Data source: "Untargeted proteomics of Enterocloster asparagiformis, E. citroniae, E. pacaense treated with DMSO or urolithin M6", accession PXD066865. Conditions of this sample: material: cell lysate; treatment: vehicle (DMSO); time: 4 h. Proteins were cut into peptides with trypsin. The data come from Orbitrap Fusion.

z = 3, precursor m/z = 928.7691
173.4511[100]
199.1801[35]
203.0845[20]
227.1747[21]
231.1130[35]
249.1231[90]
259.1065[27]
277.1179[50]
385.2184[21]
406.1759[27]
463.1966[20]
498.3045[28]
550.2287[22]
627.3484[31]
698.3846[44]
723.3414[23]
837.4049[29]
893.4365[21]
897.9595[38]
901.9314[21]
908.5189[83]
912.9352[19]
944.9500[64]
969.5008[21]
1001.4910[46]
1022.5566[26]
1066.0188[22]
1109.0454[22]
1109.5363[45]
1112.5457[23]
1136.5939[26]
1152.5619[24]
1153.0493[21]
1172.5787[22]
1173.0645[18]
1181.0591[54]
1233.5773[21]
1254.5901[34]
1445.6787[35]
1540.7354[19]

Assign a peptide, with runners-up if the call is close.
EFFGSSQLSQFM[+15.9949]DQNNPLAELTHK, 99%

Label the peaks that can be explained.
y3 +THK = 385.2184 | y4 +L = 498.3045 | y5 +E = 627.3484 | y6 +A = 698.3846 | y8 +PL = 908.5189 | y9 +N = 1022.5566 | y10 +N = 1136.5939 | y14^2 = 837.4049 | y16^2 +SQ = 944.9500 | y17^2 +L = 1001.4910 | y19^2 +SQ = 1109.0454 | y20^2 +S = 1152.5619 | y21^2 +G = 1181.0591 | y22^2 +F = 1254.5901 | b2 +EF = 277.1179 | b2-18 = 259.1065 | b3-18 = 406.1759 | b4-18 = 463.1966 | b5-18 = 550.2287 | a2 = 249.1231

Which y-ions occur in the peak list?
y3, y4, y5, y6, y8, y9, y10, y14, y16, y17, y19, y20, y21 and y22.

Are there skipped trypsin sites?
No site was missed.